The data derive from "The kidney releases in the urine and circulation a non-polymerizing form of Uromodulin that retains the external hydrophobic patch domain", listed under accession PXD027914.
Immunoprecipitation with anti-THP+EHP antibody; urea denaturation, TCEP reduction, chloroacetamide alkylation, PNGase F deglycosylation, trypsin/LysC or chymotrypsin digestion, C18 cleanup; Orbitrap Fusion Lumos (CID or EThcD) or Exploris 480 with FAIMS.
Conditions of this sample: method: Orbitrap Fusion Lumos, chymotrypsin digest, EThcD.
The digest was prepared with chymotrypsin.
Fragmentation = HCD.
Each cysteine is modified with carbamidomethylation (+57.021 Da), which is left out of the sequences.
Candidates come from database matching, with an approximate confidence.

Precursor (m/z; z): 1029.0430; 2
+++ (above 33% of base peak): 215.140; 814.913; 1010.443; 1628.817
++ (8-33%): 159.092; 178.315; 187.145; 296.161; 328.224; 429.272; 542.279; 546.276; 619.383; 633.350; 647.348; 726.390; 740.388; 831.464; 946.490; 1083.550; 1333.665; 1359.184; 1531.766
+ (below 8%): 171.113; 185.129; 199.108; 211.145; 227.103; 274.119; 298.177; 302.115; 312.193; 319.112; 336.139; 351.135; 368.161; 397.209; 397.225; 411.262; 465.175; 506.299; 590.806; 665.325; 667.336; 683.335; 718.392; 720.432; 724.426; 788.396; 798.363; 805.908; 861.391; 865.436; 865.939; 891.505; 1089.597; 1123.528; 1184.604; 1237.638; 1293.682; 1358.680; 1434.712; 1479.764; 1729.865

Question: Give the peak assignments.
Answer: y2 +WM at 336.139, y4 +PL at 546.276, y5 +H at 683.335, y6 +D at 798.363, y8 +PD at 1010.443, y9 +I at 1123.528, y11 +PI at 1333.665, y11²⁺ at 667.336, y12 +T at 1434.712, y13 +P at 1531.766, y14 +P at 1628.817, y14²⁺ at 814.913, y15 +T at 1729.865, y15²⁺ at 865.436, b2 +TI at 215.140, b3 +I at 328.224, b4 +T at 429.272, b7 +PPT at 724.426, y14-H2O²⁺ at 805.908, b4-H2O at 411.262, a2 at 187.145, internal TP-CO at 171.113, internal TP at 199.108, internal PI at 211.145, internal TPP at 296.161, internal ITP at 312.193, internal TPPT at 397.209, internal PLW at 397.225, internal PDDH at 465.175, internal PPTPI at 506.299, internal PPTPII at 619.383, imm(W) at 159.092, y15²⁺ isotope at 865.939

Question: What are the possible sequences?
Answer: TIITPPTPIIPDDHPLWM
ID confidence: 0.99

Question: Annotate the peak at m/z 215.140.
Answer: For m/z 215.140, the assignment is b2: the first 2 residues (TI), charge 1+.

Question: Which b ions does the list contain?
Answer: b2, b3, b4 and b7.

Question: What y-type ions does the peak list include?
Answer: y2, y4, y5, y6, y8, y9, y11, y12, y13, y14 and y15.

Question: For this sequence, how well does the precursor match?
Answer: The theoretical m/z is 1029.0424, which gives an error of +0.5 ppm.